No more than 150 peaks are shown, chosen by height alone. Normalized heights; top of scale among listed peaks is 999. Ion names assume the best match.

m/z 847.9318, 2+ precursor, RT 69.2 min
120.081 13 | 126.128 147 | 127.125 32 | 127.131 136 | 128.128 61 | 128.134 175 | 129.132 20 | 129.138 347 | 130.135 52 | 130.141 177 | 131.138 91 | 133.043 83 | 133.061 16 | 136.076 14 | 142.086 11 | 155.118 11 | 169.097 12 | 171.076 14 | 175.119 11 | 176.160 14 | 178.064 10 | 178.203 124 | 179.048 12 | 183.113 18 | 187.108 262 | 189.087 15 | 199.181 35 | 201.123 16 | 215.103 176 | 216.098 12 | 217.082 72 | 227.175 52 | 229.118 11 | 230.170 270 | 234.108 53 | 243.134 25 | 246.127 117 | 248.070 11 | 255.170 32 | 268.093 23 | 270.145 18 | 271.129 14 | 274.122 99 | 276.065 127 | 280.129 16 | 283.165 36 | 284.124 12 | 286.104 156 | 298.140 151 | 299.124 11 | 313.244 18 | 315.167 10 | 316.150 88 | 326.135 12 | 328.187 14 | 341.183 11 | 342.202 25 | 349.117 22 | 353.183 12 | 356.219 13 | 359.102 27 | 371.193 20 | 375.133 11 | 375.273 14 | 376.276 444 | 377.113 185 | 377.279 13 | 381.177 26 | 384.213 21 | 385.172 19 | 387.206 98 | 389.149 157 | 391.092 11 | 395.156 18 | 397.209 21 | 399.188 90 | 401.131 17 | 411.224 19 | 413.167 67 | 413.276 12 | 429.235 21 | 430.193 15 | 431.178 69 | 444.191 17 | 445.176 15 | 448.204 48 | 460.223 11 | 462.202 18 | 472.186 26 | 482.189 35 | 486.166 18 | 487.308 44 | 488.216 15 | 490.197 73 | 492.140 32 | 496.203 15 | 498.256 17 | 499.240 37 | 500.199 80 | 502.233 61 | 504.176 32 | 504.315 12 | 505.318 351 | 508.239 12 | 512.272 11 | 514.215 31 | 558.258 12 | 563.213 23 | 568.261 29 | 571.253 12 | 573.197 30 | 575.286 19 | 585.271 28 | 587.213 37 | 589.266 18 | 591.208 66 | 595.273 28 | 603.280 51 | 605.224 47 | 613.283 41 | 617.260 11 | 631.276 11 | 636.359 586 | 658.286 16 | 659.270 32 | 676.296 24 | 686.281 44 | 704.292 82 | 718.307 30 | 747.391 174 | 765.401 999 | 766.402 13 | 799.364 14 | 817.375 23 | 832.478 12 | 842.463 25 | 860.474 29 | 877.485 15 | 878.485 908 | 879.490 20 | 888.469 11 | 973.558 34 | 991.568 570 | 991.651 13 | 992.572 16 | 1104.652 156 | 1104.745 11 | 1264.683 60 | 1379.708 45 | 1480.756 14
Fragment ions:
765.40	y_4
878.49	y_5
636.36	y_3
991.57	y_6
376.28	y_1
505.32	y_2
129.14	reporter ion
230.17	whole tag
187.11	a_2
377.11	int(TDC[+57.0215])
130.14	reporter ion
215.10	b_2
128.13	reporter ion
747.39	y_4-H2O
389.15	int(DC[+57.0215]L)
1104.65	y_7
298.14	b_3-H2O
126.13	reporter ion
127.13	reporter ion
276.07	int(DC[+57.0215])
246.13	int(C[+57.0215]L-CO)
274.12	int(C[+57.0215]L)
387.21	int(C[+57.0215]LL)
131.14	reporter ion
316.15	b_3
133.04	imm(C(cam))
704.29	b_6
490.20	int(TDC[+57.0215]L)
217.08	int(TD)
431.18	b_4
413.17	b_4-H2O
591.21	b_5
502.23	int(DC[+57.0215]LL)
128.13	reporter ion
1264.68	y_8
130.14	reporter ion
227.18	int(LL)
1379.71	y_9
686.28	b_6-H2O
487.31	y_2-H2O
199.18	int(LL-CO)
973.56	y_6-H2O
127.13	reporter ion
573.20	b_5-H2O
860.47	y_5-H2O
359.10	int(TDC[+57.0215]-H2O)
243.13	int(IE)
676.30	a_6
563.21	a_5
817.38	b_7
129.13	reporter ion
879.49	y_5 13C
183.11	int(VT-H2O)
201.12	int(VT)
992.57	y_6 13C
189.09	int(TD-CO)
799.36	b_7-H2O
1480.76	y_10
356.22	int(LIE)
766.40	y_4 13C
377.28	y_1 13C
248.07	int(DC[+57.0215]-CO)
Proposed peptide: DVTDC[+57.0215]LLIEMEK[+229.1629] [very high]
Modifications: carbamidomethylation on C5 and a TMT 6/10/11-plex tag on K12
Formula: C69[13C]4H124N15[15N]O25S2
Theoretical neutral mass: 1693.8469 Da
Precursor mass error: +1.2 ppm
Matched intensity: 80%
Protein match: Cytochrome P450 2E1 (Cyp2e1, Q05421)
Protein's organism: Mus musculus

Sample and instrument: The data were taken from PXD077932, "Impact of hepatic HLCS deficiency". The sample under study is from Mus musculus. Protein digestion was performed with trypsin. Instrument: Orbitrap Fusion Lumos; fragmentation: HCD.